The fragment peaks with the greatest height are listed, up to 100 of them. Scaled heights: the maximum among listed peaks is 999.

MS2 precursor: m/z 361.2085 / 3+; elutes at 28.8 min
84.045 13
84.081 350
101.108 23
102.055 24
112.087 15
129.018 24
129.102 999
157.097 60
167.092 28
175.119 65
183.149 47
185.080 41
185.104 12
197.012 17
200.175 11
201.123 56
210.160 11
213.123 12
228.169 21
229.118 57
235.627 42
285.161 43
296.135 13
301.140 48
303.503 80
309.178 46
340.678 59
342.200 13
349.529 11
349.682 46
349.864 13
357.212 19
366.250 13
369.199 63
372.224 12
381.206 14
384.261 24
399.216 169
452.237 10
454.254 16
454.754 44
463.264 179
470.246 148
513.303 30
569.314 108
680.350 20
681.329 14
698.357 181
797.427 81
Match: GVKVEVTH[+57.0215]R (0.90)
Modifications: carbamidomethylation on H8
Molecular formula: C46H80N16O14
Observed mass: 1080.604 Da
Order taken from the database: none
Annotation: {"175.119": "y1", "369.199": "y2", "185.104": "y2 2+", "470.246": "y3", "235.627": "y3 2+", "569.314": "y4", "285.161": "y4 2+", "698.357": "y5", "349.682": "y5 2+", "797.427": "y6", "399.216": "y6 2+", "463.264": "y7 2+", "309.178": "y7 3+", "342.200": "y8 3+", "157.097": "b2", "384.261": "b4", "513.303": "b5", "357.212": "b7 2+", "454.254": "b8 2+", "452.237": "y3-H2O", "680.350": "y5-H2O", "681.329": "y5-NH3", "340.678": "y5-H2O 2+", "454.754": "y7-NH3 2+", "366.250": "b4-H2O", "129.102": "a2", "200.175": "internal VK-CO", "201.123": "internal VT", "228.169": "internal VK", "229.118": "internal VE", "296.135": "internal TH[+57.0215]", "84.045": "imm E-H2O", "84.081": "imm K-NH3", "101.108": "imm K", "102.055": "imm E", "112.087": "imm R-NH3"}

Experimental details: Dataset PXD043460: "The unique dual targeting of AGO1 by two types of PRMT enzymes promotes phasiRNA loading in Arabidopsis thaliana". The sample material stems from Arabidopsis thaliana. The study examines arginine methylation of the Arabidopsis silencing effector AGO1 and the PRMT enzymes responsible. An AGO1 protein band excised from SDS-PAGE was digested and analysed by LC-MS/MS to map symmetric and asymmetric arginine dimethylation sites. Sample conditions: extract: in-gel trypsin digest. Digestion: trypsin. The instrument used was Q Exactive.